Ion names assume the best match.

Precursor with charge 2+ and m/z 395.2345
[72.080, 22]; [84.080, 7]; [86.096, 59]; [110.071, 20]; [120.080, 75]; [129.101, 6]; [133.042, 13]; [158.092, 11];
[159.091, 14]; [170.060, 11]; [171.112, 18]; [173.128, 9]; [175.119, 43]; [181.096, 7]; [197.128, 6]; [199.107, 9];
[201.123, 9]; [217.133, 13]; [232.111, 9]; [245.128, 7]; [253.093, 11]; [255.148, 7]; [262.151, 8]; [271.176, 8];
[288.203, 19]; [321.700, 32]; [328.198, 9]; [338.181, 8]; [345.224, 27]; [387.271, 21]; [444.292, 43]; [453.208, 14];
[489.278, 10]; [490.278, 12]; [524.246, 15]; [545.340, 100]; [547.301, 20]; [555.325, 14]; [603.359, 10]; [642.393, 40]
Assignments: 545.340 y5, 120.080 immonium F, 86.096 immonium L/I, 175.119 y1, 444.292 y4, 642.393 y6, 321.700 y6++, 345.224 y3, 72.080 immonium V, 288.203 y2, 171.112 GL internal, 217.133 a2, 158.092 y1-NH3, 328.198 y3-NH3, 199.107 PT internal, 173.128 TV-CO internal, 201.123 TV internal, 271.176 y2-NH3, 245.128 b2, 181.096 PT-H2O internal
Leading candidate: FPTVGLR (0.99)
Calculated monoisotopic mass: 788.4545 Da
Matched intensity: 70%
Bond coverage: 6 of 6
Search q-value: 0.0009
Species: Toxoplasma gondii
Observed mass: 788.454 Da

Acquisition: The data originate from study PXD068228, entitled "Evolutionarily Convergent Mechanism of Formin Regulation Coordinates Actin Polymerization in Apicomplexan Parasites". Organism(s): Toxoplasma gondii ME49. Conditions of this sample: strain: ME49; extract: in-gel tryptic digest. The digestion used trypsin. What were the spectra measured on? Orbitrap Eclipse.